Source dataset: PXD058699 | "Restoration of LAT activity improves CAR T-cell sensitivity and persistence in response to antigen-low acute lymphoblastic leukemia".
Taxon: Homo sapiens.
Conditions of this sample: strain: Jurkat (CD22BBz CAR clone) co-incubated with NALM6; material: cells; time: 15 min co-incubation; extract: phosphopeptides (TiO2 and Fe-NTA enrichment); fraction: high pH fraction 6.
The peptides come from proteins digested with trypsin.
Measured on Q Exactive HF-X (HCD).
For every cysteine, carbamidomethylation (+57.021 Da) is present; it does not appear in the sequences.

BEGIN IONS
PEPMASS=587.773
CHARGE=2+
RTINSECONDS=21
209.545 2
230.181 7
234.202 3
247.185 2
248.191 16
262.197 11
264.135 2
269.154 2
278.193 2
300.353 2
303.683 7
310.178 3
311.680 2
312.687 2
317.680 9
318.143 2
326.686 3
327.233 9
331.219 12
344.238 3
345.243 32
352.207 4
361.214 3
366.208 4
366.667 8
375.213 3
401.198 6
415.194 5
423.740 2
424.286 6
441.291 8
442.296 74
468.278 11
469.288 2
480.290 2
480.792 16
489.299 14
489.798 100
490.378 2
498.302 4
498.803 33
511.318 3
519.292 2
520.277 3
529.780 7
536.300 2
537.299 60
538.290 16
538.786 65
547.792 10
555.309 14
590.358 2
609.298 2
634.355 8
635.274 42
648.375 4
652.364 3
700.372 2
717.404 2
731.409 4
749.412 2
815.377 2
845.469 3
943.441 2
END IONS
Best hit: R(+6)VS(ph)HS(ph)PPPK(+4)
Certainty: 0.99
Modifications: a heavy SILAC label on R1, phosphorylation on S3, phosphorylation on S5 and a SILAC label on K9
Formula: C38[13C]6H71[2H]4N15O18P2
Theoretical neutral mass: 1173.5342 Da
Organism: Homo sapiens
Measured neutral mass: 1173.531 Da
Residues the ladder does not order: R1-V2, S3-H4, P8-K9
Interpreted peaks:
mz,ion
442.296,y4
538.786,p-H3PO4++
635.274,b5-H3PO4
345.243,y3
248.191,y2
331.219,b3-H3PO4
468.278,b4-H3PO4
262.197,b2
327.233,y3-H2O
366.667,b6-H3PO4++
230.181,y2-H2O
424.286,y4-H2O
401.198,a3
415.194,b7-H3PO4++
648.375,y6-H3PO4
234.202,a2
511.318,y5-H3PO4
318.143,b5-H3PO4++
609.298,y5
815.377,y7-H3PO4